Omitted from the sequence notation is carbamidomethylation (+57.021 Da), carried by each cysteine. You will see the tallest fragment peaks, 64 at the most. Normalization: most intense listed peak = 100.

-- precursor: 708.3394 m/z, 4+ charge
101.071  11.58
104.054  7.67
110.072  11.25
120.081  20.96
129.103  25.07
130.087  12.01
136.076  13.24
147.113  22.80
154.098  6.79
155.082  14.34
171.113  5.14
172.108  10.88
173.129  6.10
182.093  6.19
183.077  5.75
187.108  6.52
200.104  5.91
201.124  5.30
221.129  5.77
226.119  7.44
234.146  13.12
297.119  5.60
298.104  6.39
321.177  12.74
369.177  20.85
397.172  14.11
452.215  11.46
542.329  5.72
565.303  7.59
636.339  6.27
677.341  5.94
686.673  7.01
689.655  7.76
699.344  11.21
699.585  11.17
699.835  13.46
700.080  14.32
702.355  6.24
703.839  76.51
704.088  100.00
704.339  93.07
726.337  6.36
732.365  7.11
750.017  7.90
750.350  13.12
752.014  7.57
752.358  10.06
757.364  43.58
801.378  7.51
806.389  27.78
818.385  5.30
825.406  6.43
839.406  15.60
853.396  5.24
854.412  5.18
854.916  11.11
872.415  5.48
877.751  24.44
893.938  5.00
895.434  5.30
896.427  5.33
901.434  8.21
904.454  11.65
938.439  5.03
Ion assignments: a1 at 101.071; imm(M) at 104.054; imm(H) at 110.072; imm(F) at 120.081; y1-H2O at 129.103; y1-NH3 at 130.087; imm(Y) at 136.076; y1 at 147.113; a2 at 172.108; b2-H2O at 182.093; b2-NH3 at 183.077; b2 at 200.104; y2 at 234.146; b3-H2O at 297.119; b3-NH3 at 298.104; y3 at 321.177; b4-NH3 at 397.172; y4 at 452.215; y5 at 565.303; y6 at 636.339; y17+++ at 686.673; b17+++ at 689.655; precursor-H2O++++ at 703.839; precursor-NH3++++ at 704.088; precursor-NH3++++ iso1 at 704.339; y19+++ at 757.364; y20+++ at 806.389; y14++ at 825.406; y21+++ at 839.406; y22+++ at 877.751; y15++ at 893.938; b15++ at 895.434; y23+++ at 901.434
Suggested sequence: QADVFPDRDHFGRTFYNQAIMSSK
Certainty: secure
Alternatives: n/a
Mods: none | Chemical formula: C125H184N36O38S | Calculated mass: 2829.3293 Da | Error: -0.3 ppm | Backbone bonds with an ion: 16 of 23 | From protein: Methylcrotonoyl-CoA carboxylase beta chain, mitochondrial (MCCC2, Q9HCC0) | Species: Homo sapiens | Residues the ladder does not order: P6-D7, R8-D9, F11-F15, Y16-N17

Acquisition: The specimen is from Homo sapiens. Recorded for this sample: method: Q Exactive, LC-MS/MS. Proteolytic enzyme: trypsin. Fragmentation was carried out by HCD.